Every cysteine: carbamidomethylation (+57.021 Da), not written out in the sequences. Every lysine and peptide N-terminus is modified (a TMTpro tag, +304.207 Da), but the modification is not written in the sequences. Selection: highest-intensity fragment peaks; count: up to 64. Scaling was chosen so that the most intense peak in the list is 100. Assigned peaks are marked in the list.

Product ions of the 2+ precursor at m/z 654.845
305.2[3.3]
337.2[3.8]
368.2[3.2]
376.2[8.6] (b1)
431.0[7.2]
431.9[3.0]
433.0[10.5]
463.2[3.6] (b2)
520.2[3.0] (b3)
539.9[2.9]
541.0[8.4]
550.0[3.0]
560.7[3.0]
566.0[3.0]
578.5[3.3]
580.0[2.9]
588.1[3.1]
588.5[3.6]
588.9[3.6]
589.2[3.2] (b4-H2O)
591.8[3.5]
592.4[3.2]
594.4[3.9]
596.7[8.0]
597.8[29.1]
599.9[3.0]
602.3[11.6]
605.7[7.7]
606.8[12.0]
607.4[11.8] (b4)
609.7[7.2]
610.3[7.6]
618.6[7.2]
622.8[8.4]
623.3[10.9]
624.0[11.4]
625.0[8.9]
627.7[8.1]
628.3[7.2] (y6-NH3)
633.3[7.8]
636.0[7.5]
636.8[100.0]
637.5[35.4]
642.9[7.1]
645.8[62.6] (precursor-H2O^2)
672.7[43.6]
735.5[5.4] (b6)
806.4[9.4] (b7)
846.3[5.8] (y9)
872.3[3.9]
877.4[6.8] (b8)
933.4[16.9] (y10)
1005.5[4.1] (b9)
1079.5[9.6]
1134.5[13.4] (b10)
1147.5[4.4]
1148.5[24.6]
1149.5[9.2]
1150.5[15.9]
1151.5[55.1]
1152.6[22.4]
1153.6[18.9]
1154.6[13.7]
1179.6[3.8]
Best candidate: ASGSGAAAQER
How sure: 99%
Share of listed intensity explained: 21%
Bond coverage: 9 of 10
Organism: Streptomyces formicae
Residues whose order the peaks leave open: G5-A6

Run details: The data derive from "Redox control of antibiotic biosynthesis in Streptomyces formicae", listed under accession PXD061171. In terms of species, the sample is from Streptomyces formicae. Experimental condition: material: whole-cell biomass; medium: SFM agar; time: 5 days growth. Enzyme: trypsin. Fragmentation by CID; spectra measured on Orbitrap Eclipse. Fragment tolerance: 0.5 m/z.